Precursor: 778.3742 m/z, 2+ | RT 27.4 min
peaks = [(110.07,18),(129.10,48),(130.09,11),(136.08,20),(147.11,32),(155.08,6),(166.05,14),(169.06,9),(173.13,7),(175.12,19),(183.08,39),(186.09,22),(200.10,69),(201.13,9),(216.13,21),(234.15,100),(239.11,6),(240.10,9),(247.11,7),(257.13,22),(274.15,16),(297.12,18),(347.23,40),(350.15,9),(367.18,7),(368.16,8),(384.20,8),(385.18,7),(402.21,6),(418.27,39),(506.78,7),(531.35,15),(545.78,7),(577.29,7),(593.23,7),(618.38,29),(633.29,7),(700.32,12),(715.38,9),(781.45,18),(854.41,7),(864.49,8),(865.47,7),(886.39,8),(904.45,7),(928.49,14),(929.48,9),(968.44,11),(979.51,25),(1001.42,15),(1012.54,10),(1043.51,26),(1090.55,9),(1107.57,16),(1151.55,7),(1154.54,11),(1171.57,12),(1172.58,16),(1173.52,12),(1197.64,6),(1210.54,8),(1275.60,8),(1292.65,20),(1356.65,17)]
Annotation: 234.15 (y2); 200.10 (b2); 129.10 (y1-18); 347.23 (y3); 183.08 (b2-17); 418.27 (y4); 147.11 (y1); 618.38 (y6); 1043.51 (y9); 979.51 (y9-64); 186.09 (internal QG); 257.13 (b3); 216.13 (y2-18); 1292.65 (y12-64); 136.08 (Imm-Y); 781.45 (y7); 1356.65 (y12); 1107.57 (y10-64); 531.35 (y5); 928.49 (y8); 1171.57 (y10); 1154.54 (y10-17); 130.09 (y1-17); 240.10 (b3-17); 201.13 (internal SL); 368.16 (b4-17); 864.49 (y8-64); 577.29 (y10-18^2); 367.18 (b4-18); 173.13 (internal SL-28); 385.18 (b4); 239.11 (b3-18)
Suggested sequence: AQGQQDM[Oxidation]YSLAISK, 99%
Modified residues: oxidation on M7
Formula: C65H106N18O24S
Calculated monoisotopic mass: 1554.7348 Da
Mass error: -0.6 ppm
Bond coverage: 12 of 13
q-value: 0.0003
Observed mass: 1554.734 Da

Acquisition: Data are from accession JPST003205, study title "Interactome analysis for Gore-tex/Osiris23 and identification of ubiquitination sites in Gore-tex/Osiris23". The material is from Drosophila melanogaster. Recorded for this sample: strain: Schneider 2 (S2) cells; material: cultured cells; medium: Sf-900II serum-free medium. Digestion enzyme: trypsin.